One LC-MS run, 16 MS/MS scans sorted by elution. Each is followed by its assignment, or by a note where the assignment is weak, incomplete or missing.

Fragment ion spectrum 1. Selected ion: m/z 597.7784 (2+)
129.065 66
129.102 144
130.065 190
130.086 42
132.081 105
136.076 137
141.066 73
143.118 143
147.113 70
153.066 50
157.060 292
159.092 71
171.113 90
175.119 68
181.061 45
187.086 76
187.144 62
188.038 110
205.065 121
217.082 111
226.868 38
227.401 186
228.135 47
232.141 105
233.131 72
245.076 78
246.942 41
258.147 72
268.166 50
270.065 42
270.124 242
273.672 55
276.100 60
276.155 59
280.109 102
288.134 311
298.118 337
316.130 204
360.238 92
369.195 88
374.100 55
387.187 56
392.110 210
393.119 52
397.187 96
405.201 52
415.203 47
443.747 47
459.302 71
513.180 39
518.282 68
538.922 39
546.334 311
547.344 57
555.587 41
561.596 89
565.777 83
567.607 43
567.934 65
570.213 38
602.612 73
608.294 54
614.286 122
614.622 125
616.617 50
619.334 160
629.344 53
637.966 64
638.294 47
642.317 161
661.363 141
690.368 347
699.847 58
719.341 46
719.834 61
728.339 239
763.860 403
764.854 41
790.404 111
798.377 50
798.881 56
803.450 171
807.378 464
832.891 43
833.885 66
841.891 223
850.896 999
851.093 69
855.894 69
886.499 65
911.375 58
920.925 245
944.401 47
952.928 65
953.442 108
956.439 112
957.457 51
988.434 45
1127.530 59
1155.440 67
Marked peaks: y1 +K = 147.113, y2 +E = 276.155, y3 +E = 405.201, y4 +I = 518.282, y5 +T = 619.334, y6 +A = 690.368, y7 +I = 803.450, b2 +DE = 245.076, b3 +M(+15.99) = 392.110, y1-H2O = 129.102, y1-NH3 = 130.086, y2-H2O = 258.147, y3-H2O = 387.187, b3-H2O = 374.100, a2 = 217.082
Top candidate: DEM(+15.99)IATIEEK, probability 0.90
Precursor error: -5.3 ppm; Matched intensity: 15%; Neutral mass: 1193.542 Da; Residues whose order the peaks leave open: D1-E2

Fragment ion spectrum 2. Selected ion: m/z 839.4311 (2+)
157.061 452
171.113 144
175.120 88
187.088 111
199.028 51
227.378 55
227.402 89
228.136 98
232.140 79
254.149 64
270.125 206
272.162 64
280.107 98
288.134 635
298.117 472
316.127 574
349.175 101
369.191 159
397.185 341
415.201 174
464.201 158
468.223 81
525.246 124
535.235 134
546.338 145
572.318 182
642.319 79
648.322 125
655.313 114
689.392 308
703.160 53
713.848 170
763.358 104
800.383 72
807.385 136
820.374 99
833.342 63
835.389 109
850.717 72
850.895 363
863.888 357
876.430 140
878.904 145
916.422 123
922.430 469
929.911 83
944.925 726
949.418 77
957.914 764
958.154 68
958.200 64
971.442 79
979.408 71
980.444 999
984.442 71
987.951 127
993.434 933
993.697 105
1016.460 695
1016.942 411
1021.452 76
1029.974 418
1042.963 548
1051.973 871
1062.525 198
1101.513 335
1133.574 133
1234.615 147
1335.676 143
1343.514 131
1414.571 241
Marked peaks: y3 +SDK = 349.175, y4 +N(+0.98) = 464.201, y5 +A = 535.235, y6 +I = 648.322, y7 +D = 763.358, y8 +L = 876.430, y10 +SV = 1062.525, y11 +A = 1133.574, y12 +T = 1234.615, y13 +T = 1335.676, b2 +VA = 171.113, b3 +T = 272.162, b3-H2O = 254.149
Top candidate: VATATTASVLDIAN(+0.98)SDK, probability 0.90
Precursor error: +0.5 ppm; Matched intensity: 10%; Neutral mass: 1676.848 Da; Residues whose order the peaks leave open: V1-A2, S8-V9, S15-K17

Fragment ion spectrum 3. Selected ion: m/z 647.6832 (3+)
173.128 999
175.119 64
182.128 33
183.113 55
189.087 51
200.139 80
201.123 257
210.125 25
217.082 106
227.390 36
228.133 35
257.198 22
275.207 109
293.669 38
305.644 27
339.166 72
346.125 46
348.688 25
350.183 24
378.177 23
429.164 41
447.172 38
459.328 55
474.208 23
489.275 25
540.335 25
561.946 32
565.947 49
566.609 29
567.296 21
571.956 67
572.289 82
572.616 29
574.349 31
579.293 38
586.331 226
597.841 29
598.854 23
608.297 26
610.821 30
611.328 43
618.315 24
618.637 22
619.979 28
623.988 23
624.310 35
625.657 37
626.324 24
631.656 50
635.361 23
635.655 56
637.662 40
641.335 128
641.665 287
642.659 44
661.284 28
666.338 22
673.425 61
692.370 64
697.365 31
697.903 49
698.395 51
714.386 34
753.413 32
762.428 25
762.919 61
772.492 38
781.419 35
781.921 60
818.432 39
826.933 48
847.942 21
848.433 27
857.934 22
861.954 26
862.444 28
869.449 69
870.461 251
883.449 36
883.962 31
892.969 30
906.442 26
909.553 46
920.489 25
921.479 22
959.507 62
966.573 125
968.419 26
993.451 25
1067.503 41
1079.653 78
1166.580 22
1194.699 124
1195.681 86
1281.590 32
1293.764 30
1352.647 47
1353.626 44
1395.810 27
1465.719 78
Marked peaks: y2 +KK = 275.207, y4 +AI = 459.328, y5 +D = 574.349, y6 +V = 673.425, y7 +V = 772.492, y8 +H = 909.553, y9 +G = 966.573, y10 +L = 1079.653, y10^2+ = 540.335, y11 +D = 1194.699, y11^2+ = 597.841, y12 +V = 1293.764, y13^2+ +T = 697.903, y14^2+ +E = 762.428, y15^2+ +E = 826.933, y16^2+ +S = 870.461, b2 +TV = 201.123, y2-H2O = 257.198, y14-H2O^2+ = 753.413, y15-NH3^2+ = 818.432, y16-NH3^2+ = 861.954, b2-H2O = 183.113, a2 = 173.128, parent-H2O^3+ = 641.335, parent-NH3^3+ = 641.665, int(SE-CO) = 189.087, int(SE) = 217.082, int(SEE) = 346.125, int(SEET) = 447.172
Top candidate: TVSEETVDLGHVVDAIKK picked at isotope +1, probability 0.99
Matched intensity: 53%; Neutral mass: 1940.028 Da (M+1 peak); Residues whose order the peaks leave open: T1-V2, A15-I16

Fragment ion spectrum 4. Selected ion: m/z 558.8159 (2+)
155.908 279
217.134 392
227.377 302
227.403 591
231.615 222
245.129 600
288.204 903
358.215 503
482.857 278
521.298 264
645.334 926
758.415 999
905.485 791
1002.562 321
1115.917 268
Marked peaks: y2 +IR = 288.204, y6 = 645.334, y7 +I = 758.415, y8 +F = 905.485, b3 +IPF = 358.215, int(PF-CO) = 217.134, int(PF) = 245.129
Top candidate: IPFIANGDIR picked at isotope +1, probability 0.90
Matched intensity: 67%; Neutral mass: 1115.617 Da (M+1 peak); Residues whose order the peaks leave open: I1-P2, A5-D8, I9-R10

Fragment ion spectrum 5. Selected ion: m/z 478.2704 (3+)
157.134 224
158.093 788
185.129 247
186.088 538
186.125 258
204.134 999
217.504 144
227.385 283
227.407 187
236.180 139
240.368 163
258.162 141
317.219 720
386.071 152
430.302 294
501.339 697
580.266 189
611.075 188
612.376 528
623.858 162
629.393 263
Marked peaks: y2 +GK = 204.134, y3 +L = 317.219, y4 +L = 430.302, y5 +A = 501.339, y6 +Q = 629.393, y11^2+ = 623.858, b2 +NA = 186.088, y2-H2O = 186.125, y6-NH3 = 612.376, a2 = 158.093, int(AL-CO) = 157.134, int(AL) = 185.129
Top candidate: NALKDNFQALLGK picked at isotope +1, probability 0.99
Matched intensity: 78%; Neutral mass: 1431.789 Da (M+1 peak); Residues whose order the peaks leave open: N1-A2, L3-F7, G12-K13

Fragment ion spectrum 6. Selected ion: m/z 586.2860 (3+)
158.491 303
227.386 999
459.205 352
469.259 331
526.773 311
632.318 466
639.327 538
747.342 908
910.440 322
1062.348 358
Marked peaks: y3 +FFR = 469.259, y4 +Y = 632.318, y5 +D = 747.342, b6 = 639.327, b9 +VDG = 910.440
Top candidate: AQRPGEVDGVDYFFR picked at isotope +1, probability 0.90
Matched intensity: 52%; Neutral mass: 1755.836 Da (M+1 peak); Residues whose order the peaks leave open: A1-E6, V7-G9, F13-R15

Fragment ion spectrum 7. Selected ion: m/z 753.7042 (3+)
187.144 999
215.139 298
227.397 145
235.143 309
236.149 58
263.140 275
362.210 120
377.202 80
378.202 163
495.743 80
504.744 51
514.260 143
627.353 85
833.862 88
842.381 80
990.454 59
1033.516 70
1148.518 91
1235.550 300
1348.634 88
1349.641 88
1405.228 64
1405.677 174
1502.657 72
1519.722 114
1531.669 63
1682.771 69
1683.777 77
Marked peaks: y3 +TEK = 377.202, y4 +H = 514.260, y5 +L = 627.353, y9 = 1148.518, y10 +S = 1235.550, y11 +L = 1348.634, y12 +G = 1405.677, y13 +N = 1519.722, y14 +Y = 1682.771, b2 +TI = 215.139, b3 +Y = 378.202, y13-NH3 = 1502.657, a2 = 187.144, int(YV-CO) = 235.143, int(YV) = 263.140, int(YVV) = 362.210, int(YV-CO) 13C = 236.149, y11 13C = 1349.641, y14 13C = 1683.777
Top candidate: TIYVVYNGLSDNEYLHTEK picked at isotope +1, probability 0.90 / TIYVVYN(+0.98)GLSDNEYLHTEK, probability 0.05
Matched intensity: 84%; Neutral mass: 2258.091 Da (M+1 peak); Residues whose order the peaks leave open: T1-I2, D11-Y14, T17-K19

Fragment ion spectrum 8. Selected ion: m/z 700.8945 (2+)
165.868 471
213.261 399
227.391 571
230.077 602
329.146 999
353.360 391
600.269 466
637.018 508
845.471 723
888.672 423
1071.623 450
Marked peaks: y9 = 845.471, y11 +LI = 1071.623, b2 +ND = 230.077, b3 +V = 329.146
Top candidate: NDVLILTGELGAGK picked at isotope +1, probability 0.60
Neutral mass: 1399.774 Da (M+1 peak)

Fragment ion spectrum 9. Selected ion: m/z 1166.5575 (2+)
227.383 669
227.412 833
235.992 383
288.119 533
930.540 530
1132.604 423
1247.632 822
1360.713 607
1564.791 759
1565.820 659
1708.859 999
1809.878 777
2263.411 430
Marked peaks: y9 = 930.540, y11 +SD = 1132.604, y12 +D = 1247.632, y13 +L = 1360.713, y15 +GF = 1564.791, y17 +GS = 1708.859, y18 +T = 1809.878, b3 +TDA = 288.119
Top candidate: TDAYATGSGFLDSDSVNGITAIR picked at isotope +1, probability 0.90
Matched intensity: 65%; Neutral mass: 2331.100 Da (M+1 peak); Residues whose order the peaks leave open: T1-A3, Y4-A5, G7-S8, G9-F10, S13-D14, S15-R23

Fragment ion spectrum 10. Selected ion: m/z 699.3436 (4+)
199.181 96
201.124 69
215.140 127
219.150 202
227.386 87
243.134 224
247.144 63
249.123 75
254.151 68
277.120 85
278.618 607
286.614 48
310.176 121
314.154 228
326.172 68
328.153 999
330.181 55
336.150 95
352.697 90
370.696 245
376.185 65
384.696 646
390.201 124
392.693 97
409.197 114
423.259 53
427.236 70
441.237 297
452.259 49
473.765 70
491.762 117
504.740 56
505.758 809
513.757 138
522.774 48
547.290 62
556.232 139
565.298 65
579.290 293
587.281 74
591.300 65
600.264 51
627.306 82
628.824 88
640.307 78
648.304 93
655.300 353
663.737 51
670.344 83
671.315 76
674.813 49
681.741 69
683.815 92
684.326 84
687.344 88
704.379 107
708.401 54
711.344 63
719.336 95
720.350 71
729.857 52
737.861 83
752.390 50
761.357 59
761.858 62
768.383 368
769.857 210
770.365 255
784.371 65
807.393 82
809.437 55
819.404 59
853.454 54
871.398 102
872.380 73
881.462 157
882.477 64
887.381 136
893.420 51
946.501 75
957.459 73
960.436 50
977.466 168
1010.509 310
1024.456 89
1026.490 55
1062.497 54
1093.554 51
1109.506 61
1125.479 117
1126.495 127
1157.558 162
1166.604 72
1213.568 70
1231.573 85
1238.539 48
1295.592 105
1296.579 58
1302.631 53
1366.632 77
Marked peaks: y2 +YK = 310.176, y3 +L = 423.259, y7 = 887.381, y8 +H = 1024.456, y9 +T = 1125.479, y11 +GI = 1295.592, y11^2+ = 648.304, y12 +A = 1366.632, y12^2+ = 683.815, y13^2+ +A = 719.336, y14^2+ +T = 769.857, y15^2+ +V = 819.404, y17^2+ +EF = 957.459, b3 +RDH = 409.197, b4 +M(+15.99) = 556.232, b4^2+ = 278.618, b5 +V = 655.300, b5^2+ = 328.153, b6 +L = 768.383, b6^2+ = 384.696, b7 +L = 881.462, b7^2+ = 441.237, b8 +E = 1010.509, b8^2+ = 505.758, b9 +F = 1157.558, b9^2+ = 579.290, b10^2+ +V = 628.824, y12-H2O^2+ = 674.813, y14-NH3^2+ = 761.357, b5-CH4SO = 591.300, b6-CH4SO = 704.379, b6-NH3^2+ = 376.185, b11-H2O^2+ = 670.344, a5 = 627.306, int(VT) = 201.124, int(IT) = 215.140, int(FV-CO) = 219.150, int(LE) = 243.134, int(FV) = 247.144, int(EF-CO) = 249.123, int(EF) = 277.120, int(LEF) = 390.201, y14-NH3^2+ 13C = 761.858, y14^2+ 13C = 770.365
Top candidate: RDHM(+15.99)VLLEFVTAAGITHGM(+31.99)DELYK, probability 0.85
Precursor error: -0.5 ppm; Matched intensity: 66%; Neutral mass: 2793.345 Da; Residues whose order the peaks leave open: R1-H3, G14-I15, G18-E21, Y23-K24

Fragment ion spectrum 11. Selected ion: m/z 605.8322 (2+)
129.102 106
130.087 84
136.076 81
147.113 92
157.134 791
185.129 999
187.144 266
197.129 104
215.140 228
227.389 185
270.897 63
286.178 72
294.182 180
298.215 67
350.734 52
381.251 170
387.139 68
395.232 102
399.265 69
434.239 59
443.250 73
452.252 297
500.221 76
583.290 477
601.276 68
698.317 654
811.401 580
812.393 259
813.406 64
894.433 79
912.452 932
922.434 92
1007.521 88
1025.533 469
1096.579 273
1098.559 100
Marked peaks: y1 +K = 147.113, y2 +F = 294.182, y3 +T = 395.232, y4 +G = 452.252, y5 +M = 583.290, y6 +D = 698.317, y7 +I = 811.401, y8 +T = 912.452, y9 +L = 1025.533, y10 +A = 1096.579, b2 +LA = 185.129, b3 +L = 298.215, b4 +T = 399.265, y1-H2O = 129.102, y1-NH3 = 130.087, y4-H2O = 434.239, y8-H2O = 894.433, y9-H2O = 1007.521, b4-H2O = 381.251, a2 = 157.134, int(LT-CO) = 187.144, int(LT-H2O) = 197.129, int(LT) = 215.140, int(ALT) = 286.178, int(LTID) = 443.250
Top candidate: LALTIDMGTFK picked at isotope +1, probability 0.99
Matched intensity: 87%; Neutral mass: 1209.650 Da (M+1 peak); Residues whose order the peaks leave open: none

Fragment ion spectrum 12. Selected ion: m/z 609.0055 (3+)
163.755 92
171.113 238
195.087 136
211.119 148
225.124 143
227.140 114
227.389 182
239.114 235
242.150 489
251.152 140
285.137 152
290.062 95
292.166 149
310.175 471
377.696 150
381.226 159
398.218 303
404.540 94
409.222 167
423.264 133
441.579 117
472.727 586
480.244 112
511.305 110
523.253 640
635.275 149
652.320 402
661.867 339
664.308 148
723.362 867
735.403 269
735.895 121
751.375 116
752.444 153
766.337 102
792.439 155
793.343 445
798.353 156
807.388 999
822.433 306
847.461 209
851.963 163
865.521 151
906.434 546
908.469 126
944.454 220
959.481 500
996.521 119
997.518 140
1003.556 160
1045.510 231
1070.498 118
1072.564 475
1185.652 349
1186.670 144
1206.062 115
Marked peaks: y5 = 652.320, y6 +A = 723.362, y7 +V = 822.433, y8 +H = 959.481, y8^2+ = 480.244, y9 +L = 1072.564, y10 +L = 1185.652, y11^2+ +H = 661.867, y12^2+ +F = 735.403, b2 +IQ = 242.150, b6 = 752.444, b7 +L = 865.521, y14-NH3^2+ = 847.461, b2-NH3 = 225.124, int(IFH) = 398.218, int(IFHL) = 511.305
Top candidate: IQIFHLLHVAGAYWR picked at isotope +1, probability 0.99
Matched intensity: 37%; Neutral mass: 1823.995 Da (M+1 peak); Residues whose order the peaks leave open: I1-Q2, G11-R15

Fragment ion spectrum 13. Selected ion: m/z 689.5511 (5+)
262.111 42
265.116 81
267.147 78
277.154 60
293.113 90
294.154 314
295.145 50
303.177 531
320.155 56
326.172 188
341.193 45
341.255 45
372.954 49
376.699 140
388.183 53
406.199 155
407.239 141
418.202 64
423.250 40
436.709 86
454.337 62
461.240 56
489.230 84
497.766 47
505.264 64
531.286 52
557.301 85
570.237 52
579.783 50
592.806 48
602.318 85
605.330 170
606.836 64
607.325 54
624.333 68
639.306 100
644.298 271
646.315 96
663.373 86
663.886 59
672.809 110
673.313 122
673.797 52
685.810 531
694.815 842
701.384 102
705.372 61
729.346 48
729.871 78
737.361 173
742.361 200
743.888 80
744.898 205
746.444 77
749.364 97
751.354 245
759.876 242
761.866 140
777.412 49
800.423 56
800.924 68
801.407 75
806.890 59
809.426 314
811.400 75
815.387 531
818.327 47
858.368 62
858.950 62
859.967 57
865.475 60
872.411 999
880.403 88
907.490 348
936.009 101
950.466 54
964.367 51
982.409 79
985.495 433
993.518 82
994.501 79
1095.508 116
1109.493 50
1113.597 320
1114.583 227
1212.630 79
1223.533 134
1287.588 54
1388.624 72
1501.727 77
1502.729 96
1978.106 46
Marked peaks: y2 +QR = 303.177, y3 +D = 418.202, y4 +I = 531.286, y5 +D = 646.315, y6^2+ +E = 388.183, y7 +P = 872.411, y7^2+ = 436.709, y8 +L = 985.495, y9 +K = 1113.597, y9^2+ = 557.301, y10^2+ +V = 606.836, y11^2+ +L = 663.373, y12^2+ +Y = 744.898, y13^2+ +E = 809.426, y14^2+ +V = 858.950, y15^2+ +P = 907.490, y15^3+ = 605.330, b3 +VGH = 294.154, b4 +I = 407.239, b10^2+ = 579.783, b11 +E = 1287.588, b11^2+ = 644.298, b12 +T = 1388.624, b12^2+ = 694.815, b13 +L = 1501.727, b13^2+ = 751.354, b14^2+ +Q = 815.387, y13-H2O^2+ = 800.423, y13-NH3^2+ = 800.924, b12-H2O^2+ = 685.810, b13-H2O^2+ = 742.361, b14-NH3^2+ = 806.890, int(EY-CO) = 265.116, int(YL) = 277.154, int(EY) = 293.113, int(PVE) = 326.172, int(LVK) = 341.255, int(EYL) = 406.199, int(LVKL) = 454.337, int(PVEY) = 489.230, int(VEYL) = 505.264, int(PEDID) = 570.237, int(PVEYL) = 602.318, int(PVEYLV) = 701.384, b13 13C = 1502.729
Top candidate: VGHIGMYRDEETLQPVEYLVKLPEDIDQR picked at isotope +1, probability 0.99
Matched intensity: 69%; Neutral mass: 3442.719 Da (M+1 peak); Residues whose order the peaks leave open: V1-H3, G5-E10, Q28-R29

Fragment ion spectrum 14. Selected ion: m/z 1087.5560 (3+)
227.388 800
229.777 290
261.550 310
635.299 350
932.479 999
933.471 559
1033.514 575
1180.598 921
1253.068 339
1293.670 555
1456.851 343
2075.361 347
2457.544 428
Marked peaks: y6 = 635.299, y9 +PSI = 932.479, y10 +T = 1033.514, y11 +F = 1180.598, y12 +I = 1293.670
Top candidate: AFEEIEIGHIQTVTGAGGGVIFTPSISSQDAK picked at isotope +1, probability 0.60
Neutral mass: 3259.646 Da (M+1 peak)

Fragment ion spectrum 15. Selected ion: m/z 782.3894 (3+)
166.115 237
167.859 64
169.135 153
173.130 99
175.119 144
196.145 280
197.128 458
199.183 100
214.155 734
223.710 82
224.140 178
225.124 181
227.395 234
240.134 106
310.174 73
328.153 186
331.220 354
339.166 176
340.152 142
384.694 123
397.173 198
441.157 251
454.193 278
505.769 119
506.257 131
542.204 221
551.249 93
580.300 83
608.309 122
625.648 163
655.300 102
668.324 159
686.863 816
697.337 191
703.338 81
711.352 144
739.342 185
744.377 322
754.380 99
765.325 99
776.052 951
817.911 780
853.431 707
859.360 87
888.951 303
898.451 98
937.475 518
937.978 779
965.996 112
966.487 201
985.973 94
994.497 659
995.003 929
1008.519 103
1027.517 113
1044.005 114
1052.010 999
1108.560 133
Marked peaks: y1 +R = 175.119, y2 +R = 331.220, y2^2+ = 166.115, y12^2+ = 686.863, y13^2+ +D = 744.377, y14^2+ +F = 817.911, y15^2+ +A = 853.431, y16^2+ +A = 888.951, y17^2+ +P = 937.475, y19^2+ +GG = 994.497, y20^2+ +D = 1052.010, y21^2+ +I = 1108.560, y9-NH3 = 1027.517, b2-H2O = 224.140, b2-NH3 = 225.124, b3-H2O = 339.166, b3-NH3 = 340.152, b4-NH3 = 397.173, b5-NH3 = 454.193, b6-NH3 = 551.249, a2 = 214.155, parent-H2O^3+ = 776.052, int(PAA) = 240.134, y17^2+ 13C = 937.978, y19^2+ 13C = 995.003
Top candidate: QIDGGPAAFDSLQEVAEAVDRR picked at isotope +1, probability 0.99
Matched intensity: 69%; Neutral mass: 2344.146 Da (M+1 peak); Residues whose order the peaks leave open: S11-D20

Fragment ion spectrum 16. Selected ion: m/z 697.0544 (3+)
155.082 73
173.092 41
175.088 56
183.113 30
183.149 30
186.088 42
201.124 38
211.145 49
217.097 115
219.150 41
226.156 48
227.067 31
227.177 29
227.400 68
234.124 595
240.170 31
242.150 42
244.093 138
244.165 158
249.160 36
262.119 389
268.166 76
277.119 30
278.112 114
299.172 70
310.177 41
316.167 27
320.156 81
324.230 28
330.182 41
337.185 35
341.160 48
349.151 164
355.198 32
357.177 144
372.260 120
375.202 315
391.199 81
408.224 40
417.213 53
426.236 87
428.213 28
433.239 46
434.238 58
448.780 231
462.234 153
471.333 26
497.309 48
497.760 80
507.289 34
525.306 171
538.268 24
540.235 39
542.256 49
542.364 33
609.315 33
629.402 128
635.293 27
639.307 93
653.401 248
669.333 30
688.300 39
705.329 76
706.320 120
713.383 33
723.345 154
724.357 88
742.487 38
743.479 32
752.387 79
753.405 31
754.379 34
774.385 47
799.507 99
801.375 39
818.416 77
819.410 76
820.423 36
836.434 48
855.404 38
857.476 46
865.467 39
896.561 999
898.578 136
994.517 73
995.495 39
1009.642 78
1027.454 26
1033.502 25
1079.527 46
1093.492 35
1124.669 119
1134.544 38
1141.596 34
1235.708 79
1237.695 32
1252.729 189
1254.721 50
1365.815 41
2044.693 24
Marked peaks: y2 +PK = 244.165, y3 +K = 372.260, y4 +V = 471.333, y5 +A = 542.364, y6 +S = 629.402, y7 +L = 742.487, y8 +G = 799.507, y9 +P = 896.561, y9^2+ = 448.780, y10 +I = 1009.642, y11 +D = 1124.669, y12 +Q = 1252.729, y13 +I = 1365.815, y16^2+ +YNA = 857.476, b2 +NF = 262.119, b3 +I = 375.202, b4 +Y = 538.268, b6 +NA = 723.345, b7 +I = 836.434, b9 +QD = 1079.527, y2-H2O = 226.156, y12-NH3 = 1235.708, b5-NH3 = 635.293, b6-H2O = 705.329, b6-NH3 = 706.320, b7-H2O = 818.416, b7-NH3 = 819.410, a2 = 234.124, int(PG) = 155.082, int(LS-H2O) = 183.113, int(IP-CO) = 183.149, int(NA) = 186.088, int(LS) = 201.124, int(IP) = 211.145, int(IQ) = 242.150, int(QD) = 244.093, int(IPG) = 268.166, int(YN) = 278.112, int(NAI) = 299.172, int(YNA) = 349.151, int(PGLS) = 355.198, int(IQD) = 357.177, int(IYN) = 391.199, int(PGLSA) = 426.236, int(AIQD) = 428.213, int(IYNA) = 462.234, int(PGLSAV) = 525.306
Top candidate: NFIYNAIQDIPGLSAVKPK picked at isotope +1, probability 0.99
Matched intensity: 69%; Neutral mass: 2088.141 Da (M+1 peak); Residues whose order the peaks leave open: N1-F2, N5-A6, P18-K19

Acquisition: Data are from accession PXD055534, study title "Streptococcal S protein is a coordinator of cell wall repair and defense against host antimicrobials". Sample from Streptococcus pneumoniae D39. Cells grown in C+Y to OD600 0.2, detergent lysis and sonication, GFP-Trap pull-down; on-bead miST digestion (deoxycholate, chloroacetamide, Trypsin/LysC), SCX desalting; LC-MS/MS on Orbitrap Exploris 480. Sample conditions: strain: D39; material: cell lysate; medium: C+Y medium; time: exponential phase (OD600 0.2); extract: GFP-Trap pull-down. The protein sample was treated with trypsin for digestion. Data acquired on Orbitrap Exploris 480.